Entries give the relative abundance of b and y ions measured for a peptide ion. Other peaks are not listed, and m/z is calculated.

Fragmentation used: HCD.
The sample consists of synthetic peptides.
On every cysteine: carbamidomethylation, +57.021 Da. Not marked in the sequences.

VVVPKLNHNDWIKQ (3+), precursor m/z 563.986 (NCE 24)
#1 147.076,185 <y1+>
#2 199.144,666 <b2+>
#3 275.171,107 <y2+>
#4 298.213,144 <b3+>
#5 388.255,23 <y3+>
#6 395.265,4 <b4+>
#7 444.277,28 <b8++>
#8 470.735,14 <y7++>
#9 501.298,34 <b9++>
#10 527.757,6 <y8++>
#11 558.812,43 <b10++>
#12 574.335,37 <y4+>
#13 584.299,13 <y9++>
#14 648.346,31 <y10++>
#15 651.851,41 <b11++>
#16 689.362,48 <y5+>
#17 696.873,999 <y11++>
#18 708.393,53 <b12++>
#19 746.407,664 <y12++>
#20 750.487,7 <b7+>
#21 772.441,71 <b13++>
#22 795.941,119 <y13++>
#23 803.405,32 <y6+>
#24 940.464,4 <y7+>
#25 1054.506,7 <y8+>
#26 1167.591,11 <y9+>

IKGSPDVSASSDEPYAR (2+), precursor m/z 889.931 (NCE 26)
#1 175.119,85 <y1+>
#2 242.186,263 <b2+>
#3 246.156,23 <y2+>
#4 299.208,52 <b3+>
#5 386.240,291 <b4+>
#6 409.219,10 <y3+>
#7 483.293,14 <b5+>
#8 506.272,369 <y4+>
#9 598.320,180 <b6+>
#10 635.315,454 <y5+>
#11 697.315,227 <y13++>
#12 697.388,195 <b7+>
#13 740.831,50 <y14++>
#14 750.342,56 <y6+>
#15 769.342,54 <y15++>
#16 784.420,85 <b8+>
#17 833.389,638 <y16++>
#18 837.374,130 <y7+>
#19 855.457,69 <b9+>
#20 924.406,250 <y8+>
#21 942.489,41 <b10+>
#22 995.443,215 <y9+>
#23 1082.475,639 <y10+>
#24 1144.548,239 <b12+>
#25 1181.543,263 <y11+>
#26 1273.591,150 <b13+>
#27 1296.570,79 <y12+>
#28 1393.623,999 <y13+>
#29 1480.655,94 <y14+>
#30 1533.707,16 <b15+>
#31 1537.677,694 <y15+>
#32 1604.744,25 <b16+>

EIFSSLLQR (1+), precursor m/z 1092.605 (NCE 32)
#1 175.119,999 <y1+>
#2 243.134,192 <b2+>
#3 303.178,140 <y2+>
#4 390.202,168 <b3+>
#5 416.262,134 <y3+>
#6 477.234,107 <b4+>
#7 529.346,118 <y4+>
#8 564.266,185 <b5+>
#9 616.378,93 <y5+>
#10 677.350,292 <b6+>
#11 703.410,105 <y6+>
#12 790.435,152 <b7+>
#13 963.562,373 <y8+>

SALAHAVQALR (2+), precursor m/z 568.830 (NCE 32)
#1 159.076,166 <b2+>
#2 175.119,158 <y1+>
#3 272.160,434 <b3+>
#4 288.203,25 <y2+>
#5 343.198,78 <b4+>
#6 359.240,60 <y3+>
#7 389.714,4 <b8++>
#8 397.735,824 <y7++>
#9 425.233,5 <b9++>
#10 433.254,329 <y8++>
#11 480.257,163 <b5+>
#12 487.299,185 <y4+>
#13 489.796,246 <y9++>
#14 525.314,76 <y10++>
#15 551.294,156 <b6+>
#16 586.367,462 <y5+>
#17 650.362,57 <b7+>
#18 657.404,999 <y6+>
#19 778.421,50 <b8+>
#20 794.463,846 <y7+>
#21 849.458,58 <b9+>
#22 865.500,468 <y8+>
#23 962.542,16 <b10+>
#24 978.584,81 <y9+>

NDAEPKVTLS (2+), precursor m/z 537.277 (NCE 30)
#1 219.134,148 <y2+>
#2 230.077,999 <b2+>
#3 301.114,568 <b3+>
#4 320.182,12 <y3+>
#5 322.703,34 <y6++>
#6 419.250,15 <y4+>
#7 428.214,23 <b8++>
#8 430.157,180 <b4+>
#9 547.345,53 <y5+>
#10 644.398,997 <y6+>
#11 655.305,19 <b6+>
#12 754.373,77 <b7+>
#13 773.440,144 <y7+>
#14 844.477,229 <y8+>
#15 855.421,266 <b8+>
#16 959.504,44 <y9+>
#17 968.505,59 <b9+>

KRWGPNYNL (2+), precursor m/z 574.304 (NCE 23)
#1 132.102,57 <y1+>
#2 246.145,212 <y2+>
#3 285.203,103 <b2+>
#4 409.208,56 <y3+>
#5 451.735,253 <b7++>
#6 471.283,38 <b3+>
#7 508.757,999 <b8++>
#8 528.304,71 <b4+>
#9 620.304,62 <y5+>
#10 739.400,154 <b6+>
#11 863.405,161 <y7+>
#12 902.463,298 <b7+>
#13 1016.506,84 <b8+>
#14 1019.506,96 <y8+>

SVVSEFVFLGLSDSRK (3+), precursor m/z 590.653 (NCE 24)
#1 147.113,19 <y1+>
#2 187.108,286 <b2+>
#3 286.176,50 <b3+>
#4 373.208,11 <b4+>
#5 390.246,22 <y3+>
#6 438.251,9 <y8++>
#7 511.785,23 <y9++>
#8 561.319,28 <y10++>
#9 592.305,14 <y5+>
#10 634.854,63 <y11++>
#11 699.375,90 <y12++>
#12 705.389,23 <y6+>
#13 742.891,537 <y13++>
#14 762.410,57 <y7+>
#15 792.425,999 <y14++>
#16 875.495,32 <y8+>
#17 1022.563,21 <y9+>

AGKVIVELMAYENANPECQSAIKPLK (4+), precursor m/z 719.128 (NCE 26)
#1 147.113,270 <y1+>
#2 257.161,85 <b3+>
#3 260.197,71 <y2+>
#4 357.250,447 <y3+>
#5 405.758,200 <b8++>
#6 469.313,108 <b5+>
#7 485.345,248 <y4+>
#8 506.797,110 <b10++>
#9 568.382,114 <b6+>
#10 621.309,260 <y16+++>
#11 635.845,530 <y11++>
#12 688.668,78 <y18+++>
#13 692.866,422 <y12++>
#14 697.424,407 <b7+>
#15 728.385,180 <y13++>
#16 745.390,80 <b14++>
#17 785.406,736 <y14++>
#18 810.508,999 <b8+>
#19 849.928,578 <y15++>
#20 850.937,113 <b16++>
#21 915.459,159 <b17++>
#22 931.459,778 <y16++>
#23 941.549,222 <b9+>
#24 966.978,746 <y17++>
#25 1012.586,421 <b10+>
#26 1032.498,340 <y18++>
#27 1270.682,391 <y11+>

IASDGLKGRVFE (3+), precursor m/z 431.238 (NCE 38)
#1 148.060,208 <y1+>
#2 185.128,101 <b2+>
#3 295.129,139 <y2+>
#4 368.211,182 <y6++>
#5 394.197,14 <y3+>
#6 424.753,54 <y7++>
#7 453.264,428 <y8++>
#8 510.777,325 <y9++>
#9 550.298,46 <y4+>
#10 554.293,237 <y10++>
#11 589.812,78 <y11++>
#12 607.320,999 <y5+>
#13 735.415,746 <y6+>
#14 848.499,140 <y7+>
#15 905.520,268 <y8+>
#16 1020.547,193 <y9+>
#17 1107.579,26 <y10+>